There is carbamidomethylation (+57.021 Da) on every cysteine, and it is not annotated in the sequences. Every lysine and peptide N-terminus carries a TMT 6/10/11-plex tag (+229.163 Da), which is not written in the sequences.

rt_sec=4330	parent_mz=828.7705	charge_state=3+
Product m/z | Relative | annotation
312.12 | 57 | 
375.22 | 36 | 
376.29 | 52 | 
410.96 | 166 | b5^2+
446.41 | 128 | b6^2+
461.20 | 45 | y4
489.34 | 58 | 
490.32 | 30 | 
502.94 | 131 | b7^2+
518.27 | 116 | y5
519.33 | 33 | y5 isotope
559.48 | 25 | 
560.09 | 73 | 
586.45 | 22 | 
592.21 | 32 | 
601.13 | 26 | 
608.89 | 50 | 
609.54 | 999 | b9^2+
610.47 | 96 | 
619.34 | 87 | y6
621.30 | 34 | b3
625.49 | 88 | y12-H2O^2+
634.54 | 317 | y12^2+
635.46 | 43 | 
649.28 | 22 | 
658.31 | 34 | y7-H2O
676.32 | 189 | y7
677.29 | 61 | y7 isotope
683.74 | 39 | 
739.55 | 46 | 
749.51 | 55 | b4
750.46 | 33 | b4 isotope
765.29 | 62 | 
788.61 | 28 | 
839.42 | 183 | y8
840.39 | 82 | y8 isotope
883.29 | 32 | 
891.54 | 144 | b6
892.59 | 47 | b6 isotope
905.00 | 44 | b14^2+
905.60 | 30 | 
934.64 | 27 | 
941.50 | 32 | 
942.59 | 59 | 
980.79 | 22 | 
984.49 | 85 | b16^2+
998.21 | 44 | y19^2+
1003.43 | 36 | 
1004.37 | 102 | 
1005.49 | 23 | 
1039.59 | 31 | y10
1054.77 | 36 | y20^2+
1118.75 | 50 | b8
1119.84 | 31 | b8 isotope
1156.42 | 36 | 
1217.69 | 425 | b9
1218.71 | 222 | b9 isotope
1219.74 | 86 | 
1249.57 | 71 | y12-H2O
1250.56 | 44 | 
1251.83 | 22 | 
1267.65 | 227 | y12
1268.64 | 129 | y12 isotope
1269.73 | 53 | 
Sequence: FLMQAALNVPMTVYGTGGQTR 99%
PTMs: only the fixed ones | Formula: C107[13C]4H179N28[15N]O31S2 | Bond coverage: 15 of 20 | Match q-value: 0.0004 | Source protein: NAD-dependent epimerase/dehydratase domain-containing protein (PCAL00307_LOCUS16450, A0A7S4A1T3) | Residues: 285-305 | Protein's organism: Pelagomonas calceolata | Neutral mass: 2483.290 Da

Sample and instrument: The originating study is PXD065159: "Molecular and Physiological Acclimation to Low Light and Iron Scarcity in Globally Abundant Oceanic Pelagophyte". The sample was taken from Pelagomonas calceolata. Digest: trypsin. The spectra come from LTQ Orbitrap Velos, and fragmentation was by CID. MS2 resolution: low (0.5 m/z tolerance).